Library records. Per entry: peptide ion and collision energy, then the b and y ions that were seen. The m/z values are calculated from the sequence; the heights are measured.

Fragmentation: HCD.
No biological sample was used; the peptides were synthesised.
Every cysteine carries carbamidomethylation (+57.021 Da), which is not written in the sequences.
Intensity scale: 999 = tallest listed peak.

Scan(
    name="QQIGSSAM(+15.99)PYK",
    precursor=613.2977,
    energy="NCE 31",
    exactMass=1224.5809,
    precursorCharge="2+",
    Mz=[147.113, 257.124, 310.176, 370.208, 400.186, 407.229, 427.230, 428.697, 485.239, 554.264, 601.294, 625.301, 712.333, 799.365, 856.387, 969.471],
    i=[290, 429, 169, 101, 14, 999, 10, 24, 129, 20, 8, 87, 286, 206, 912, 442],
    ann=["y1", "b2", "y2", "b3", "y7++", "y3", "b4", "y8++", "y9++", "y4", "b6", "y5", "y6", "y7", "y8", "y9"]
)

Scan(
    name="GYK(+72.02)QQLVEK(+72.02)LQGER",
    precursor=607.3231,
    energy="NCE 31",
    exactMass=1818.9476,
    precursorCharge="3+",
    Mz=[175.119, 181.095, 275.137, 301.666, 304.162, 339.166, 361.183, 395.708, 401.725, 421.208, 445.243, 466.246, 489.242, 515.780, 549.267, 602.326, 609.822, 636.351, 666.364, 677.325, 790.409, 802.442, 881.970, 889.478, 931.484, 1018.520, 1030.553, 1143.637, 1271.695],
    i=[752, 49, 65, 46, 87, 144, 595, 82, 92, 362, 166, 40, 999, 64, 367, 865, 16, 5, 9, 365, 322, 411, 9, 134, 975, 111, 274, 44, 10],
    ann=["y1", "y3++", "b4++", "y5++", "y2", "b5++", "y3", "b6++", "y6++", "b3", "b7++", "y7++", "y4", "y8++", "b4", "y5", "b9++", "y10++", "b10++", "b5", "b6", "y6", "y13++", "b7", "y7", "b8", "y8", "y9", "y10"]
)

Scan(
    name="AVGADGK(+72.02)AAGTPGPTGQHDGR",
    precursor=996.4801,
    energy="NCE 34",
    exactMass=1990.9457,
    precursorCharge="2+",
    Mz=[171.113, 175.119, 228.134, 299.171, 1323.654],
    i=[284, 999, 458, 386, 613],
    ann=["b2", "y1", "b3", "b4", "b15"]
)

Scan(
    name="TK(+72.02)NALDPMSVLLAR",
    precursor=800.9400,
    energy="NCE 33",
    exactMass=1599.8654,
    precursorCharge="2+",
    Mz=[175.119, 246.156, 302.171, 359.240, 416.214, 443.763, 472.324, 487.251, 571.393, 600.335, 658.425, 678.366, 715.362, 789.465, 886.518, 1001.545, 1114.629, 1185.666, 1299.709],
    i=[117, 41, 334, 33, 190, 7, 51, 148, 24, 20, 42, 7, 16, 24, 999, 290, 202, 133, 331],
    ann=["y1", "y2", "b2", "y3", "b3", "y8++", "y4", "b4", "y5", "b5", "y6", "b12++", "b6", "y7", "y8", "y9", "y10", "y11", "y12"]
)